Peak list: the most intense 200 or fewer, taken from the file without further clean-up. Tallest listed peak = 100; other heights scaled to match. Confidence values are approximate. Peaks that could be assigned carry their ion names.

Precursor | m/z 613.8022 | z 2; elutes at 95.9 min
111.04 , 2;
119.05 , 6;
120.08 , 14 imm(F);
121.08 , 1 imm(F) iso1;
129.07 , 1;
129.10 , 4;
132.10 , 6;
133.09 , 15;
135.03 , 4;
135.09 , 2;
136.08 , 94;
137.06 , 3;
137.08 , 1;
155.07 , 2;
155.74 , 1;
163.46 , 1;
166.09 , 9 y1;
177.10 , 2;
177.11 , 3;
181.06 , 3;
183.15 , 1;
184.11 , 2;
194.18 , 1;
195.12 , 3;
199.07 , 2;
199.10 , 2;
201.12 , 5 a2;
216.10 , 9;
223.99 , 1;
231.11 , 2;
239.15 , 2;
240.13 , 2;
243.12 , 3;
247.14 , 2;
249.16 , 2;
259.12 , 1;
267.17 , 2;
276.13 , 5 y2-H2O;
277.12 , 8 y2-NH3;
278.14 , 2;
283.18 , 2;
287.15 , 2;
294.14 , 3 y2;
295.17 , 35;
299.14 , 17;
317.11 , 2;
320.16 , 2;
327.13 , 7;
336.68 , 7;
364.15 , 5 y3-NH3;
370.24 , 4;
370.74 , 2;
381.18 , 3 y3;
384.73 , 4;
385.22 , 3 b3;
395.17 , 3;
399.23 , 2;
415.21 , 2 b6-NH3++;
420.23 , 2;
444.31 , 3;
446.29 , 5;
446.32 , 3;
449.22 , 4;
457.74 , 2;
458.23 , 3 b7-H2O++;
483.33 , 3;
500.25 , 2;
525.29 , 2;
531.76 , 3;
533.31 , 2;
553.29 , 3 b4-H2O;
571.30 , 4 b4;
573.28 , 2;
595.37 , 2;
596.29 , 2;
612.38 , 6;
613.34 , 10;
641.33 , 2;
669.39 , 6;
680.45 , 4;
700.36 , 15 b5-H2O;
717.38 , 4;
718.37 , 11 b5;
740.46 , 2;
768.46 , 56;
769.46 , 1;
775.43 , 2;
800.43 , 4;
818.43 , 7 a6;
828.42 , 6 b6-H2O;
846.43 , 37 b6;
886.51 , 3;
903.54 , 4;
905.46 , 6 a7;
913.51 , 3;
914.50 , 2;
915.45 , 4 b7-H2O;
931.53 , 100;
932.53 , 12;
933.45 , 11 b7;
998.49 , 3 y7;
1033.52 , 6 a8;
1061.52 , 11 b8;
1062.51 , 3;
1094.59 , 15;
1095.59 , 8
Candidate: EVRWFQSQF [99%]
Formula: C58H79N15O15; Theoretical neutral mass: 1225.5880 Da; Precursor mass error: +1.5 ppm; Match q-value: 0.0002; Protein: Putative butyrophilin subfamily 2 member A3 (BTN2A3P, Q96KV6); Residues the ladder does not order: E1-V2

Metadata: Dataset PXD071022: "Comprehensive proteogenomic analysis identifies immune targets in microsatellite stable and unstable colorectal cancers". The origin of the sample is Homo sapiens. Experimental condition: material: primary tumor tissue (colon); clinical group: colorectal adenocarcinoma; extract: HLA class I peptides (W6/32 immunoprecipitation). The peptides under study were measured in the absence of a protease digestion step. MS/MS acquired on Orbitrap Ascend.